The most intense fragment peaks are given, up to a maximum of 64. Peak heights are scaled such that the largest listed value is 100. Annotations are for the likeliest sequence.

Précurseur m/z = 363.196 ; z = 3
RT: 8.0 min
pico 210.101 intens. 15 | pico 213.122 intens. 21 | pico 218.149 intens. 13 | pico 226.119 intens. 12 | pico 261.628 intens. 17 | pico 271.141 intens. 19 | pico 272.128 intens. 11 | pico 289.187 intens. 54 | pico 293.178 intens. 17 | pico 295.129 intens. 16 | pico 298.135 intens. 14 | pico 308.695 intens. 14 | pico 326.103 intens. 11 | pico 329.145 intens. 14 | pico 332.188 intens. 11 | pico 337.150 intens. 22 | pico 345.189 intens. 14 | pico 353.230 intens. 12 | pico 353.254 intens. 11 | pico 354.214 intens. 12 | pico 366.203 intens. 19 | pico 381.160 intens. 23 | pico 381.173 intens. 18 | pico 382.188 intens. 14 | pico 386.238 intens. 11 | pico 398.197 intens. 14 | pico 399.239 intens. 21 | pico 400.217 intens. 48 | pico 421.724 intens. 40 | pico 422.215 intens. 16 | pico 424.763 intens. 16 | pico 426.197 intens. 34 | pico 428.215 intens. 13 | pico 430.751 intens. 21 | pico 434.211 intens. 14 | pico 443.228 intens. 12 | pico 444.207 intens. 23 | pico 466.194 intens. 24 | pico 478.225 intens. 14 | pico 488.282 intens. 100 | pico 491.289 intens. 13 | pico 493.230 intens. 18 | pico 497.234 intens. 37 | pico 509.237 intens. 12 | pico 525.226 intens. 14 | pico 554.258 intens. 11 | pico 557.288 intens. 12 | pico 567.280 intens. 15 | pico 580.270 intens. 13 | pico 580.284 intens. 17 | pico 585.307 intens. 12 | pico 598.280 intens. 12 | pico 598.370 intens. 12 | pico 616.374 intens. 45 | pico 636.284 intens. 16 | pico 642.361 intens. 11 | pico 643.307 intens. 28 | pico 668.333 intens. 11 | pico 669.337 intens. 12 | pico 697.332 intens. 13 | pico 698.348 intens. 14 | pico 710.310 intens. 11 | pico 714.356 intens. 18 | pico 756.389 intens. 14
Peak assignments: y2 at 218.149 | internal AQA at 271.141 | y3 at 289.187 | y6^2 at 308.695 | y7^2 at 366.203 | y4-NH3 at 400.217 | y8-H2O^2 at 421.724 | y8-NH3^2 at 422.215 | internal EDKA at 444.207 | y5 at 488.282 | y6 at 616.374
Top hit: NIEDKAQAAK (99%)
Modifications: none
Matched intensity: 32%
Bond coverage: 5 of 9
Measured neutral mass: 1086.566 Da
Residues whose order the peaks leave open: N1-E3, A6-Q7, A9-K10

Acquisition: Acquisition instrument: timsTOF Pro.